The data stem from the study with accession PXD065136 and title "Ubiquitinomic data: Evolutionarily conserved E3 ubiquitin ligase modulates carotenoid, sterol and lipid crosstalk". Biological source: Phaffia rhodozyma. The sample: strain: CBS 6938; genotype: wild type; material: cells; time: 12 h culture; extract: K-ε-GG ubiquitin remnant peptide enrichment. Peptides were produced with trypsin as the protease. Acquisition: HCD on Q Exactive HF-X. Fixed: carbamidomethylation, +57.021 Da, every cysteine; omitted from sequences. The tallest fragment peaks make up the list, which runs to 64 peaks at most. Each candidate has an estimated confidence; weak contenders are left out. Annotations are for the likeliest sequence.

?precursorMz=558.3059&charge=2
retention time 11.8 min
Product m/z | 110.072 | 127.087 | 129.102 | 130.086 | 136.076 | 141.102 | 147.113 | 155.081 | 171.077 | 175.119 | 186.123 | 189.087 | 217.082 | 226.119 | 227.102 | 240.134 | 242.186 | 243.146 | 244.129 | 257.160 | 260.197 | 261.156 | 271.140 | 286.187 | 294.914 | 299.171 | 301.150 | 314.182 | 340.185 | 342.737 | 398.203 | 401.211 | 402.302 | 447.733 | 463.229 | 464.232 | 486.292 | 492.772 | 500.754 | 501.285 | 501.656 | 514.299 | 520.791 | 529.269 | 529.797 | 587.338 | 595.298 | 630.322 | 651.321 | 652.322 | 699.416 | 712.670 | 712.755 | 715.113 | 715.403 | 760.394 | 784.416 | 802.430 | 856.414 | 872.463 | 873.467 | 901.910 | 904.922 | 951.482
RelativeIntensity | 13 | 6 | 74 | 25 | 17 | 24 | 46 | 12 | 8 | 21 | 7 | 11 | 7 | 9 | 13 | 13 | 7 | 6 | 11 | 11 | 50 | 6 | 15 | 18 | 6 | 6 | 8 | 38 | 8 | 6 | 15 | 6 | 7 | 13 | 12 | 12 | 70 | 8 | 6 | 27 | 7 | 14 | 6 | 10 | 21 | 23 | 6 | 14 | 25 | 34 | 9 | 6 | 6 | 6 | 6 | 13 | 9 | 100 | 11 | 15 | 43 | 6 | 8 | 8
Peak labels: 129.102 y1-H2O, 130.086 y1-NH3, 147.113 y1, 227.102 internal PE, 242.186 y2-H2O, 260.197 y2, 286.187 a2, 314.182 b2, 340.185 internal PEL, 401.211 b3, 486.292 y4, 529.269 b4, 587.338 y5, 630.322 b5, 715.403 y6, 784.416 y7-H2O, 802.430 y7, 856.414 b7, 873.467 y8, 951.482 b8-H2O
Rank 1: K[GG]ASQTPELK [0.99]
Elemental formula: C47H82N14O17
Mass error: -0.9 ppm
Explained intensity: 53%
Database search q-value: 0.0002
Measured neutral mass: 1114.597 Da
Order not fixed by the main ion series: P6-E7